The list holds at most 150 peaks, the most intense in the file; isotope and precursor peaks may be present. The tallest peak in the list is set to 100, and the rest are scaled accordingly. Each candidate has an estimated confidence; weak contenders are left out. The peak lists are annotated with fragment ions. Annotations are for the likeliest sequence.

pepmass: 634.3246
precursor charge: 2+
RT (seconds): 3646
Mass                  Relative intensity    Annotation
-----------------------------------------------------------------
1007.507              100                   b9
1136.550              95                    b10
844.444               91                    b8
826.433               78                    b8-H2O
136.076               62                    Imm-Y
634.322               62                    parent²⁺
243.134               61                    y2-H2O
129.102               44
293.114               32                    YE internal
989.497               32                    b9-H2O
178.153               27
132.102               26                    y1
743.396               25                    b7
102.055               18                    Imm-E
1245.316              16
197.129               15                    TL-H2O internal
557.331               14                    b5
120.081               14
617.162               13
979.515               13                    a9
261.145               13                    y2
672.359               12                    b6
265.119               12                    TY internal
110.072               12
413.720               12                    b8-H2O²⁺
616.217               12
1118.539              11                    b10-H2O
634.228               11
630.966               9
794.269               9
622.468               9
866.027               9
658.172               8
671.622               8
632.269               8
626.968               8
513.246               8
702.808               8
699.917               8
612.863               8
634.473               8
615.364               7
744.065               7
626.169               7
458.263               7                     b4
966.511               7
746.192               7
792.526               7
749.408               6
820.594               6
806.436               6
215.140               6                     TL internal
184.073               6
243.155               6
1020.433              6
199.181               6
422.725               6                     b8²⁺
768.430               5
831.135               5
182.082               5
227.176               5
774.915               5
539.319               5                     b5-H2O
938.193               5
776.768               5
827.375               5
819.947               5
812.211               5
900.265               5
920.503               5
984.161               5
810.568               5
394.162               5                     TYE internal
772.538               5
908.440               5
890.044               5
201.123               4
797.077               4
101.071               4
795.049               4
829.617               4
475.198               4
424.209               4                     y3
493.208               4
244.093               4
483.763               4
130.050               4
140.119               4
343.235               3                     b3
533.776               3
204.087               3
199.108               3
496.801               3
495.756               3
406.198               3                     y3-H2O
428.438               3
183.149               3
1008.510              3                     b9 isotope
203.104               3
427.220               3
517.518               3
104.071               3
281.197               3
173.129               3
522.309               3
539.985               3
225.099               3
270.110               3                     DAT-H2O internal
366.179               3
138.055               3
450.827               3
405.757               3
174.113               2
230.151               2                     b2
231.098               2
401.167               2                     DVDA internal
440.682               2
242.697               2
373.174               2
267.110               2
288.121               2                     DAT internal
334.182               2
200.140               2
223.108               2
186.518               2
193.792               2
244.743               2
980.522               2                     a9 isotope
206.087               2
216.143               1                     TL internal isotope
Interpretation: KTLDVDATYEI, 99%
Molecular formula: C56H90N12O21; Intensity explained: 60%; Protein: DNA ligase 1 (LIG1, P18858); Protein positions: 725-735; Organism: Homo sapiens; Precursor neutral mass: 1266.635 Da; Order not shown by the fragments: K1-T2

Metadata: Organism: Homo sapiens. Conditions of this sample: strain: HCT116; material: colon cancer cells. Protease: none. MS instrument: Orbitrap Fusion Lumos.